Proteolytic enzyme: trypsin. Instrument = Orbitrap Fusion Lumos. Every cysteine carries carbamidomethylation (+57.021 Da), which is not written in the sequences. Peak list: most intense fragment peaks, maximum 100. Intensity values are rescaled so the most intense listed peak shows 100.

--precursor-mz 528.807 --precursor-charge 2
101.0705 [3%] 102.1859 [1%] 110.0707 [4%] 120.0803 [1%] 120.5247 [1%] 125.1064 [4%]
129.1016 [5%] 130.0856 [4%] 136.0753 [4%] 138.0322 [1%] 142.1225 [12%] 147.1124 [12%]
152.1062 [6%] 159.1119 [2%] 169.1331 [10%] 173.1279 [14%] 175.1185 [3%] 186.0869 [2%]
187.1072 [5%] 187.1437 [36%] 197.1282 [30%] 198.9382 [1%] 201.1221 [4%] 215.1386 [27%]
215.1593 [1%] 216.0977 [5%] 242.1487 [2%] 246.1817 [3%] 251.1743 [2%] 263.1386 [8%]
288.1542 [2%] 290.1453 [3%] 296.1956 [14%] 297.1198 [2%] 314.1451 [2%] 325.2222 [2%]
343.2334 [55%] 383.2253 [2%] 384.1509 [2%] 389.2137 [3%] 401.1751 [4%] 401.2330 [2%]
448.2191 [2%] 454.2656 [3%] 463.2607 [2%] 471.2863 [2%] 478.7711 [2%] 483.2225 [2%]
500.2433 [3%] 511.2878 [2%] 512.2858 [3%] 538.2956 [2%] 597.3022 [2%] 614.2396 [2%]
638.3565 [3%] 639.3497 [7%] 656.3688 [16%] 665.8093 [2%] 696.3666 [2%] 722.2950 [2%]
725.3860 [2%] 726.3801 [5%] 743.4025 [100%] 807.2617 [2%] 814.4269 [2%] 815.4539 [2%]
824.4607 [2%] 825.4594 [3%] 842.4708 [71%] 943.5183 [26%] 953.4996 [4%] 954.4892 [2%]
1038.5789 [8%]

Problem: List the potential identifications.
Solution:
#1 LTVSQGQPVK - almost certain, 99%

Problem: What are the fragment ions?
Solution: 147.11 y1 | 246.18 y2 | 343.23 y3 | 471.29 y4 | 656.37 y6 | 743.40 y7 | 842.47 y8 | 943.52 y9 | 215.14 b2 | 129.10 y1-H2O | 130.09 y1-NH3 | 325.22 y3-H2O | 454.27 y4-NH3 | 639.35 y6-NH3 | 725.39 y7-H2O | 726.38 y7-NH3 | 824.46 y8-H2O | 463.26 y9-H2O^2 | 197.13 b2-H2O | 296.20 b3-H2O | 383.23 b4-H2O | 511.29 b5-H2O | 696.37 b7-H2O | 187.14 a2 | 159.11 int. VS-CO | 173.13 int. TV-CO | 186.09 int. QG | 187.11 int. VS | 201.12 int. TV | 216.10 int. SQ | 288.15 int. TVS | 314.15 int. QGQ | 401.18 int. SQGQ | 101.07 immonium Q

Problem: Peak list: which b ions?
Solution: b2.

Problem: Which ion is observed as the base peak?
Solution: That peak, m/z 743.4025, is y7: the last 7 residues (SQGQPVK), charge 1+.

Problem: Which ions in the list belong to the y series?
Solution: y1, y2, y3, y4, y6, y7, y8 and y9.

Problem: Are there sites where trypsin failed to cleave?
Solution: Count: 0.